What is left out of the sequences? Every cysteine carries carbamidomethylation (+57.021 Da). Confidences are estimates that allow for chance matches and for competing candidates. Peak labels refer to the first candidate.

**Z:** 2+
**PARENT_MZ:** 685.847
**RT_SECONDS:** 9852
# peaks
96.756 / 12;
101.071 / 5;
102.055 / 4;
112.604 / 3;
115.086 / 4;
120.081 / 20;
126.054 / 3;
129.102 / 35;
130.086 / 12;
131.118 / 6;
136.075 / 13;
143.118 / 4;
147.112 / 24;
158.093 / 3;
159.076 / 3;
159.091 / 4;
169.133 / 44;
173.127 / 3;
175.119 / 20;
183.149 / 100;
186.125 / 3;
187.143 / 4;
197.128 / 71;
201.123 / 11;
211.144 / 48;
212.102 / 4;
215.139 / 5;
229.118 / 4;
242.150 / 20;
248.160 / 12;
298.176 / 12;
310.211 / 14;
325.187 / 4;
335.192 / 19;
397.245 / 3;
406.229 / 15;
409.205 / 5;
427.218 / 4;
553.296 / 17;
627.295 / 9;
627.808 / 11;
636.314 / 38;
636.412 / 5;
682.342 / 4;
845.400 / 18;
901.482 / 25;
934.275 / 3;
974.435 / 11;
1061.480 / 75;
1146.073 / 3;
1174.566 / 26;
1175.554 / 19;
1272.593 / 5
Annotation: y1+ 147.112; y2+ 248.160; y3+ 335.192; y4+ 406.229; y5+ 553.296; y6+ 682.342; y7+ 845.400; y8+ 974.435; y9+ 1061.480; y10+ 1174.566; y11++ 636.314; b2+ 197.128; b3+ 310.211; b4+ 397.245; y1-H2O+ 129.102; y1-NH3+ 130.086; y11-H2O++ 627.295; y11-NH3++ 627.808; a2+ 169.133; internal AS 159.076; internal LS-CO 173.127; internal PL-CO 183.149; internal LS 201.123; internal PL 211.144; internal PLS 298.176; internal PLSE 427.218; Imm-E 102.055; Imm-F 120.081; Imm-Y 136.075
Rank 1: VPLSEYEFASTK (0.99)
PTMs: none; Calculated monoisotopic mass: 1369.6765 Da; Share of listed intensity explained: 80%; Cleavages seen: 11 of 11; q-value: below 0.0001; Observed mass: 1369.679 Da; Order not shown by the fragments: none

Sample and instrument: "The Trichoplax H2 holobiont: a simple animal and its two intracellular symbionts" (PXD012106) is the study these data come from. The sample was prepared from Trichoplax sp. H2. Sample conditions: material: whole animals. The protease here was trypsin. The fragmentation method was HCD, and the measurements were made on Q Exactive.